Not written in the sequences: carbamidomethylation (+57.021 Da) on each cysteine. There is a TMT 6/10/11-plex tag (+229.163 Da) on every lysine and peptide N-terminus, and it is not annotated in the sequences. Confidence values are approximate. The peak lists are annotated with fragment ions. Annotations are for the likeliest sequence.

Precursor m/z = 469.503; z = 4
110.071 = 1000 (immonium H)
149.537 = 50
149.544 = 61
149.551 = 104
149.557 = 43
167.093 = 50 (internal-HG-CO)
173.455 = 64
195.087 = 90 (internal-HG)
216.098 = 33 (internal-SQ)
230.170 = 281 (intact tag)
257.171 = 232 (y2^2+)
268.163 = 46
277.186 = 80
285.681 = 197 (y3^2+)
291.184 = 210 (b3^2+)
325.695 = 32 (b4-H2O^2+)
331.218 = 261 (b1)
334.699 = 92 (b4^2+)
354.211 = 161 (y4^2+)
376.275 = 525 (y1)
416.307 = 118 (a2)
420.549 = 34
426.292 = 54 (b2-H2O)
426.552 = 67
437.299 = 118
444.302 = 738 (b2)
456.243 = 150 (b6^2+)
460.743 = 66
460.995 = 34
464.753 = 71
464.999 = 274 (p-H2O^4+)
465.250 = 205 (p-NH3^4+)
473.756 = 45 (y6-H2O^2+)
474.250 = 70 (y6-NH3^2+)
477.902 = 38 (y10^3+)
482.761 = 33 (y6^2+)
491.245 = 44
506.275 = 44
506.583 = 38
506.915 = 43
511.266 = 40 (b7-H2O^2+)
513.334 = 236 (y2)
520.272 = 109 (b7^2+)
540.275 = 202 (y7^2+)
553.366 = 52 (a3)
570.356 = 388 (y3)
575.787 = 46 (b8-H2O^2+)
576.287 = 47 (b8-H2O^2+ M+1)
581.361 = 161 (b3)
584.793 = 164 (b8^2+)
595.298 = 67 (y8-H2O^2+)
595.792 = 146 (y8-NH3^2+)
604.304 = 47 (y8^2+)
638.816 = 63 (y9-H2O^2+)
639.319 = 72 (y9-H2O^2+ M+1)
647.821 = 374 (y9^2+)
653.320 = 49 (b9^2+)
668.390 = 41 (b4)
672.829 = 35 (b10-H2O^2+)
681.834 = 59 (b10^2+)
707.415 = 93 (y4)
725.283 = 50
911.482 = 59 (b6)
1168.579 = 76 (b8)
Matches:
1) TIHSQDQEHGHK [0.99]
Formula: C74[13C]8H129N23[15N]2O25
Calculated mass: 1873.9801 Da
Matched intensity: 88%
From protein: Semenogelin-2 (SEMG2, Q02383)
Species: Homo sapiens
Neutral mass: 1873.983 Da

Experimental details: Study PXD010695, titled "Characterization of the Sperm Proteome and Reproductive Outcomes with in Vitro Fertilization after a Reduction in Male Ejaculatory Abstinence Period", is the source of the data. This sample is of Homo sapiens origin. Conditions of this sample: material: sperm from semen; clinical group: normal. Proteins were cut into peptides with trypsin. Fragmentation was carried out by HCD, with Orbitrap Fusion as the instrument.